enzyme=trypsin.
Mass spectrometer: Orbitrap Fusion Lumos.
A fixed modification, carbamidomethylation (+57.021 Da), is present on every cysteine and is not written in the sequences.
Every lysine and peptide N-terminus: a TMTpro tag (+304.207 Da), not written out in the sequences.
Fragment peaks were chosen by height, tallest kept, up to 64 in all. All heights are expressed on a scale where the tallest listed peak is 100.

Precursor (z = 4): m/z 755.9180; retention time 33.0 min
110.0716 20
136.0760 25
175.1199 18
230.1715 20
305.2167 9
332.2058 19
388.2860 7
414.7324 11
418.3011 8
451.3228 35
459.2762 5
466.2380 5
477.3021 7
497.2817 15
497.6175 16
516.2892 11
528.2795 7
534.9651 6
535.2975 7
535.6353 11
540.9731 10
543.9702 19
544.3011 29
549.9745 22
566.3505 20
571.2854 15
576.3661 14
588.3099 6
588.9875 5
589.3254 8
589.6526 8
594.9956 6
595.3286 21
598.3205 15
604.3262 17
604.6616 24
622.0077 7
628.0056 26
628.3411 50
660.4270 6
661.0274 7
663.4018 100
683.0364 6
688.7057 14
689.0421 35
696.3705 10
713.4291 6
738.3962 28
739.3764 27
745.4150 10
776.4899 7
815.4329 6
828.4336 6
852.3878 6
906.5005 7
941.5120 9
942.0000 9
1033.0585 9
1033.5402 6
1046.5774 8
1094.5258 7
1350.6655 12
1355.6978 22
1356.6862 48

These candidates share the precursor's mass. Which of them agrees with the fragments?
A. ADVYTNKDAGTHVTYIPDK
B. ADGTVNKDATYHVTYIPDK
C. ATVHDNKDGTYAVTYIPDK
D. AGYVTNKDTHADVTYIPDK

Candidate C, ATVHDNKDGTYAVTYIPDK. Tally of matched b and y ions: 8 for A, 8 for B, 17 for C and 9 for D.

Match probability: 0.99
Ions assigned:
110.0716 → imm. H
136.0760 → imm. Y
305.2167 → whole tag
332.2058 → y3++
414.7324 → b5++
451.3228 → y1
477.3021 → b2
497.2817 → b8+++
497.6175 → b8+++ isotope
516.2892 → b9+++
549.9745 → b10+++
566.3505 → y2
576.3661 → b3
604.3262 → b11+++
604.6616 → b11+++ isotope
628.0056 → b12+++
628.3411 → b12+++ isotope
661.0274 → b13+++
663.4018 → y3
713.4291 → b4
745.4150 → b8++
776.4899 → y4
941.5120 → b12++
1033.0585 → b14-NH3++